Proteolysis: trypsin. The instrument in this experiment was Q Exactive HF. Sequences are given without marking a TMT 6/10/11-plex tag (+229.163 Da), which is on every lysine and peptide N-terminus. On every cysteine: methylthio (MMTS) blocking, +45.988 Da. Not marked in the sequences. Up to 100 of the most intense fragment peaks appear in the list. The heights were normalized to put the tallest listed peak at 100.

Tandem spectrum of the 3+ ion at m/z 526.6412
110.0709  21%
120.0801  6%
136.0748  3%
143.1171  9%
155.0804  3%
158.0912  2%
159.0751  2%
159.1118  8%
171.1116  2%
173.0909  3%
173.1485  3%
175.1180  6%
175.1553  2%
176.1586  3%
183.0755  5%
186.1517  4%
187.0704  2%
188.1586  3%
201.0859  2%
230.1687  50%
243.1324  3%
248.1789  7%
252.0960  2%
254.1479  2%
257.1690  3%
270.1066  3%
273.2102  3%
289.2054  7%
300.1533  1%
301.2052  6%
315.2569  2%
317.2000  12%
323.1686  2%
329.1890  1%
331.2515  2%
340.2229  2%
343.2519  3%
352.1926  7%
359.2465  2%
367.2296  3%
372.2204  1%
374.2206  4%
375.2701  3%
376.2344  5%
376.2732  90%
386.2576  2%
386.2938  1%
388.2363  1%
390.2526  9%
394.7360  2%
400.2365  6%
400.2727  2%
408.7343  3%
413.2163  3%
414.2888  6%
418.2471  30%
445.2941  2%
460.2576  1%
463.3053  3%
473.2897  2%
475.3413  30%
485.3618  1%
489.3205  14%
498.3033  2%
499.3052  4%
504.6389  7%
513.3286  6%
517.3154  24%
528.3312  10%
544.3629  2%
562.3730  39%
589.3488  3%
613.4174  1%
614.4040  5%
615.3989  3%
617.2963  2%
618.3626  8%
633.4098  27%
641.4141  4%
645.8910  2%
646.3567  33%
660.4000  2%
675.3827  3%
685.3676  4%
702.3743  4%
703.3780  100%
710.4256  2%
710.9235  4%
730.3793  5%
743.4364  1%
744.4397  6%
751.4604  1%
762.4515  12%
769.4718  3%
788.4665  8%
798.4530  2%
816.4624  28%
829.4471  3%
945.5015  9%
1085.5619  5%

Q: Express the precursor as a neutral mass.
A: M = (m/z − 1.00728) × 3 = 1576.902 Da.

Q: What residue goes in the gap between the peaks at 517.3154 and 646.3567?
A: The gap comes to 129.0413. The residue that fits is glutamate (E), residue mass 129.0426.

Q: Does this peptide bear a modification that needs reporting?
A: Modified: yes (deamidation on Q7).

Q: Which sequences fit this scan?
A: STVEGIQ(deam)ASVK
Confidence: 99%

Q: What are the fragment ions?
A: internal-GI-CO (143.1171); internal-AS (159.0751); internal-GI (171.1116); internal-Q(deam)A-CO (173.0909); internal-EG (187.0704); internal-Q(deam)A (201.0859); intact tag (230.1687); internal-IQ(deam) (243.1324); a1 (289.2054); internal-EGI (300.1533); b1 (317.2000); y1-NH3 (359.2465); y1 (376.2732); a2 (390.2526); b2-H2O (400.2365); b2 (418.2471); y2 (475.3413); a3 (489.3205); b3-H2O (499.3052); b3 (517.3154); y3-H2O (544.3629); y3 (562.3730); y4-H2O (615.3989); a4 (618.3626); y4 (633.4098); b4 (646.3567); a5 (675.3827); b5-H2O (685.3676); b5 (703.3780); y5-H2O (744.4397); y5 (762.4515); a6 (788.4665); b6-H2O (798.4530); b6 (816.4624); b7 (945.5015); b9-H2O (1085.5619)